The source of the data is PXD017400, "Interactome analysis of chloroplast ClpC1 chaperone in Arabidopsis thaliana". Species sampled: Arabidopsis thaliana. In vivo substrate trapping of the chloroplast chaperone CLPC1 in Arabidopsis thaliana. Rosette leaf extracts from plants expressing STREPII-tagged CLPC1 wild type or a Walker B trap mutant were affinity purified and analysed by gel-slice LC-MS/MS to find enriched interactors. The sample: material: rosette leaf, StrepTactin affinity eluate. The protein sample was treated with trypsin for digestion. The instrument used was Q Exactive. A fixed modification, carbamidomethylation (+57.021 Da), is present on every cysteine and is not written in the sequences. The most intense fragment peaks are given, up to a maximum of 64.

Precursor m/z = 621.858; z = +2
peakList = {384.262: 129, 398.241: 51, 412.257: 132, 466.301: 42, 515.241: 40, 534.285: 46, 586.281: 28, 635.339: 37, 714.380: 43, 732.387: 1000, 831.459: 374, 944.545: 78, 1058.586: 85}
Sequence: ALNIVPTSTGAAK - 99%
Modified residues: none | Elemental formula: C54H95N15O18 | Share of listed intensity explained: 92% | Cleavages seen: 6 of 12 | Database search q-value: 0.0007 | Observed mass: 1241.701 Da
Matched peaks:
mz,ion
384.262,a4
412.257,b4
534.285,y6
635.339,y7
714.380,y8-H2O
732.387,y8
831.459,y9
944.545,y10
1058.586,y11